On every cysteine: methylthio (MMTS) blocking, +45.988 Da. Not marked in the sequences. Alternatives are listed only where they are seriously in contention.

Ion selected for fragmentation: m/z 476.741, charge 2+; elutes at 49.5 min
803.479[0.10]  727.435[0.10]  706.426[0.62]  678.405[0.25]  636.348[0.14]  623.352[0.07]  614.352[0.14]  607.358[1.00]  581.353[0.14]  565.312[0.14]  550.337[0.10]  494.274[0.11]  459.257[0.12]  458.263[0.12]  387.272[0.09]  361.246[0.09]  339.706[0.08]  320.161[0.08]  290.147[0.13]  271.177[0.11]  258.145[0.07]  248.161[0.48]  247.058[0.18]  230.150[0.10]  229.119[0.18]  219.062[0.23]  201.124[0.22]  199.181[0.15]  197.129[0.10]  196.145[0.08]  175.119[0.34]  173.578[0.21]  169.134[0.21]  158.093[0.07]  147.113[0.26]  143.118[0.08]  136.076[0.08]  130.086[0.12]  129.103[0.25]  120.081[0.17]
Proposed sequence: CPVGYVLR
Estimated confidence: 0.99
Mods: only the fixed ones; Calculated monoisotopic mass: 951.4670 Da; Bonds covered: 6 of 7; Protein: Fibrillin-1 (Fbn1, Q61554); Residues: 2234-2241; Protein's organism: Mus musculus
Peak annotations: 136.08 [imm. Y], 158.09 [y1-NH3], 175.12 [y1], 219.06 [a2], 247.06 [b2], 271.18 [y2-NH3], 320.16 [internal VGY], 387.27 [y3], 550.34 [y4], 607.36 [y5], 706.43 [y6], 803.48 [y7]

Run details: Taxonomy: Mus musculus. Conditions of this sample: material: lacrimal gland; strain: NOR/LtJ (NOD-derived); health: Sjögren's disease model (dry eye); time: 38 weeks of age; extract: urea lysate, S-Trap tryptic digest. Digested with trypsin. The instrument in this experiment was Orbitrap Fusion ETD; ions were fragmented by HCD.